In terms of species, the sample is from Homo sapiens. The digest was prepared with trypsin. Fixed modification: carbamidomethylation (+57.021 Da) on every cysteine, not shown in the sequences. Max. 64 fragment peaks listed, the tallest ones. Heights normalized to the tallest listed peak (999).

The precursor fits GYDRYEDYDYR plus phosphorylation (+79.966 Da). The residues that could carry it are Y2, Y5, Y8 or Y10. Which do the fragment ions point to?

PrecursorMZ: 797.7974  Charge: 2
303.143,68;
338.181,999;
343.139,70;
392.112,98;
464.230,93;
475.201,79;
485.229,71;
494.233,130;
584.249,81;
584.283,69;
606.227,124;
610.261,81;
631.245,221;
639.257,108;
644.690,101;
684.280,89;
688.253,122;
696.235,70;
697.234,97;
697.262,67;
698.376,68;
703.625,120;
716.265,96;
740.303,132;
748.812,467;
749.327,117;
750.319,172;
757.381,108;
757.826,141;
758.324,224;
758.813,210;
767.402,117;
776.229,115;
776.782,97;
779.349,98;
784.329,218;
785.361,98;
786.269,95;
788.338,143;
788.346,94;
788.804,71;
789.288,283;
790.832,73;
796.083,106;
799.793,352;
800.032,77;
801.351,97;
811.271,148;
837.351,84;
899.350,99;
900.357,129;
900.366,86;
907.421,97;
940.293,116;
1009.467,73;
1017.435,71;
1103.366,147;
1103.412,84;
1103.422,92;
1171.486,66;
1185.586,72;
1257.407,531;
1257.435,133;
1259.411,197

The assignment to Y8 agrees with y2 at 338.181 and b9 at 1257.407, while the assignment to Y10 does not. A fit to b6 at 784.329, y5 at 811.271 and b7 at 899.350 is obtained with Y8 and not with Y5. Y8 fits b6 at 784.329, y5 at 811.271 and y7 at 1103.366; the alternative, Y2, fails to. The site is Y8: GYDRYEDY(ph)DYR.

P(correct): 99%
Peak assignments:
338.181  y2
1257.407  b9
748.812  precursor-H3PO4²⁺
784.329  b6
811.271  y5
1103.366  y7
899.350  b7
696.235  y4